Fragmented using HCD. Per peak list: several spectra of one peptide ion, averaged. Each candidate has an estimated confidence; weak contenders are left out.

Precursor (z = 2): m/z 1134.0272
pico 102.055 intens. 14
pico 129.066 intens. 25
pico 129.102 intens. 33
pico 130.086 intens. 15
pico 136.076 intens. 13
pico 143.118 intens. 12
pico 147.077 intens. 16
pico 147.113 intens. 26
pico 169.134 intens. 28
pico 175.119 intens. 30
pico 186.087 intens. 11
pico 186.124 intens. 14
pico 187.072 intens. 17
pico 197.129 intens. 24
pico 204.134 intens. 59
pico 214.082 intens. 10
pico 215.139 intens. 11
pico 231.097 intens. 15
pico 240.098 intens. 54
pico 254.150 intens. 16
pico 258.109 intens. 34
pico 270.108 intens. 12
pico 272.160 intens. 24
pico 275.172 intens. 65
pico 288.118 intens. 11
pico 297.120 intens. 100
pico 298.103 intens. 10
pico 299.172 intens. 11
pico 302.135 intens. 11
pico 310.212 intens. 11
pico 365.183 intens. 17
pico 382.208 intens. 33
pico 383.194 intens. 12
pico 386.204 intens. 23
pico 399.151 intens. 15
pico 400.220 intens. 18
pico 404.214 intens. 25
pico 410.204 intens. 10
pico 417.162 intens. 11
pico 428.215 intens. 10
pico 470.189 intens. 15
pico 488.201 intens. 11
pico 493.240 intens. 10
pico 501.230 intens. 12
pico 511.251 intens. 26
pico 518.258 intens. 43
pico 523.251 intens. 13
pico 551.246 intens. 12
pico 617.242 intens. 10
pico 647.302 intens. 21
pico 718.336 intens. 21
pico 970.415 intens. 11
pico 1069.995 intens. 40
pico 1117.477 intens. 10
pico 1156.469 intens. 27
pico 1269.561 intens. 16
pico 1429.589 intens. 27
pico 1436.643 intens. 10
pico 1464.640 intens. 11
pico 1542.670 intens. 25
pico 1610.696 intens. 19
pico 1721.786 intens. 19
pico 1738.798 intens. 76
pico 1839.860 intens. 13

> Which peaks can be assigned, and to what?
- 147.113: y1+
- 204.134: y2+
- 275.172: y3+
- 404.214: y4+
- 518.258: y5+
- 647.302: y6+
- 718.336: y7+
- 970.415: y9+
- 1156.469: y11+
- 1269.561: y12+
- 1429.589: y13+
- 1542.670: y14+
- 1738.798: y16+
- 258.109: b2+
- 428.215: b4+
- 129.102: y1-H2O+
- 130.086: y1-NH3+
- 186.124: y2-H2O+
- 386.204: y4-H2O+
- 501.230: y5-NH3+
- 240.098: b2-H2O+
- 297.120: b3-H2O+
- 298.103: b3-NH3+
- 410.204: b4-H2O+
- 511.251: b5-H2O+
- 102.055: a1+
- 400.220: a4+
- 129.066: internal AG
- 169.134: internal PV-CO
- 186.087: internal QG
- 187.072: internal GE
- 197.129: internal PV
- 215.139: internal LT
- 231.097: internal ET
- 254.150: internal GLT-H2O
- 270.108: internal GET-H2O
- 272.160: internal GLT
- 288.118: internal GET
- 299.172: internal QGL
- 310.212: internal PVL

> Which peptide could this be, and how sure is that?
1) EQGLTPVLC(cam)IGETEAENEAGK and a sodium ion in place of a proton (+21.982 Da), position not fixed by the fragments, probability 99%

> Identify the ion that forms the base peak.
m/z 297.120 corresponds to b3-H2O+, i.e. the first 3 residues (EQG), charge 1+ after loss of water.

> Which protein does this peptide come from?
Triosephosphate isomerase (tpiA, P0A858), residues 118 to 138.

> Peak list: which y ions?
y1, y2, y3, y4, y5, y6, y7, y9, y11, y12, y13, y14 and y16.